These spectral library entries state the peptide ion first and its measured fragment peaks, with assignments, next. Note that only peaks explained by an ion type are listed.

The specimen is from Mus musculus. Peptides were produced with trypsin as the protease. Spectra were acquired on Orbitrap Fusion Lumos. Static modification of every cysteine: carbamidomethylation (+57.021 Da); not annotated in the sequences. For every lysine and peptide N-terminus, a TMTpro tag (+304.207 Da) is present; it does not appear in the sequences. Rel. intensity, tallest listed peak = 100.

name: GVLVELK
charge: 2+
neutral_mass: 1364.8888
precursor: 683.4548
mz_array: [574.3916,461.3074,802.5013,451.3225,673.4594,693.4506,362.2372,305.2162,564.4075,433.3115,792.5142,915.5847,905.5988,645.4626,546.3958,675.4371,774.4999]
intensity_array: [100,90,88,88,72,48,46,36,35,30,30,23,19,15,15,11,9]
ion: ["b3","b2","b5","y1","b4","y3","b1","cleaved tag","y2","a2","y4","b6","y5","a4","a3","y3-H2O","y4-H2O"]
P(correct): 99%

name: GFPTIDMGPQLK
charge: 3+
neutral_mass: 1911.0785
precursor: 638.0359
mz_array: [509.3069,451.3223,564.4069,935.5199,707.4075,226.1200,689.3943,675.4391,362.2376,481.3119,101.0713,104.0532,789.5173,692.4666,305.2153,427.2195,846.5406,1123.5846,395.2636,386.7492,155.0821,459.2587,283.1418,820.4916,679.4107,198.1246]
intensity_array: [100,97,72,61,46,34,29,28,27,26,23,21,19,18,18,15,12,11,11,11,11,10,10,9,9,9]
ion: ["b2","y1","y2","b6","b4","int(PQ)","b4-H2O","y3-NH3","b1","a2","immonium Q","immonium M","y4","y3","cleaved tag","int(PTID)","y5","b8","y4++","y4-NH3++","int(GP)","int(FPTI)","int(GPQ)","b5","a4","int(PQ-CO)"]
P(correct): 99%